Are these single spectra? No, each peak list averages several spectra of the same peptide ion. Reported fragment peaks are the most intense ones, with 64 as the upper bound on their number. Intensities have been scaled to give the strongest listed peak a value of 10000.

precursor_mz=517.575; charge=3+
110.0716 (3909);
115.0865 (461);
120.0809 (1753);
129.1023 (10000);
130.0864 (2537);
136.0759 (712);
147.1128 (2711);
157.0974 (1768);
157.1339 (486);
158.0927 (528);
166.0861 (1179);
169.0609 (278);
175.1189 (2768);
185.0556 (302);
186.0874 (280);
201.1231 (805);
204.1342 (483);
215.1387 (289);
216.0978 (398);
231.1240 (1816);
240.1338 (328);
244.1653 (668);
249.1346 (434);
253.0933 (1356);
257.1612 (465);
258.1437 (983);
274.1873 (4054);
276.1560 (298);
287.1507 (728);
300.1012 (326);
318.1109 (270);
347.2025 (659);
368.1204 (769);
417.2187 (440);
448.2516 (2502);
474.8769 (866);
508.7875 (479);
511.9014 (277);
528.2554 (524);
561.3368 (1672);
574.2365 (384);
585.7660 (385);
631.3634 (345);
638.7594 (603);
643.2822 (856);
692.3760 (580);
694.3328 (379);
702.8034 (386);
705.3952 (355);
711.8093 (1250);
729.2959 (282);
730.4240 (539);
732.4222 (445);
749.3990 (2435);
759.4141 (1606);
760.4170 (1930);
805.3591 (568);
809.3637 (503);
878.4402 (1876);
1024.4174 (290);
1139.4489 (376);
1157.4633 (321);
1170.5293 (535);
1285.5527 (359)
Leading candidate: KHDDFVDRMMEK
Assignment confidence: 99%
Other possibilities: nothing close
Formula: C65H103N19O21S2
Theoretical neutral mass: 1549.7017 Da
Cleavages seen: 9 of 11
Taxon: Escherichia coli
Order not fixed by the main ion series: R8-M10
Fragment ions:
110.0716 (3909) immonium H;
115.0865 (461) ?;
120.0809 (1753) immonium F;
129.1023 (10000) y1-H2O;
130.0864 (2537) y1-NH3;
136.0759 (712) ?;
147.1128 (2711) y1;
157.0974 (1768) ?;
157.1339 (486) ?;
158.0927 (528) ?;
166.0861 (1179) ?;
169.0609 (278) ?;
175.1189 (2768) ?;
185.0556 (302) ?;
186.0874 (280) ?;
201.1231 (805) ?;
204.1342 (483) ?;
215.1387 (289) ?;
216.0978 (398) ?;
231.1240 (1816) ?;
240.1338 (328) ?;
244.1653 (668) ?;
249.1346 (434) b2-NH3;
253.0933 (1356) ?;
257.1612 (465) ?;
258.1437 (983) y2-H2O;
274.1873 (4054) ?;
276.1560 (298) y2;
287.1507 (728) ?;
300.1012 (326) ?;
318.1109 (270) ?;
347.2025 (659) ?;
368.1204 (769) int HDD;
417.2187 (440) ?;
448.2516 (2502) ?;
474.8769 (866) y11+++;
508.7875 (479) ?;
511.9014 (277) p-NH3+++;
528.2554 (524) y8++;
561.3368 (1672) ?;
574.2365 (384) ?;
585.7660 (385) y9++;
631.3634 (345) ?;
638.7594 (603) ?;
643.2822 (856) b5;
692.3760 (580) ?;
694.3328 (379) y5;
702.8034 (386) b11++;
705.3952 (355) ?;
711.8093 (1250) y11++;
729.2959 (282) ?;
730.4240 (539) ?;
732.4222 (445) ?;
749.3990 (2435) ?;
759.4141 (1606) ?;
760.4170 (1930) ?;
805.3591 (568) ?;
809.3637 (503) y6;
878.4402 (1876) ?;
1024.4174 (290) ?;
1139.4489 (376) ?;
1157.4633 (321) ?;
1170.5293 (535) y9;
1285.5527 (359) y10

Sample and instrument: This sample is of Escherichia coli origin. Fragmentation mode: HCD.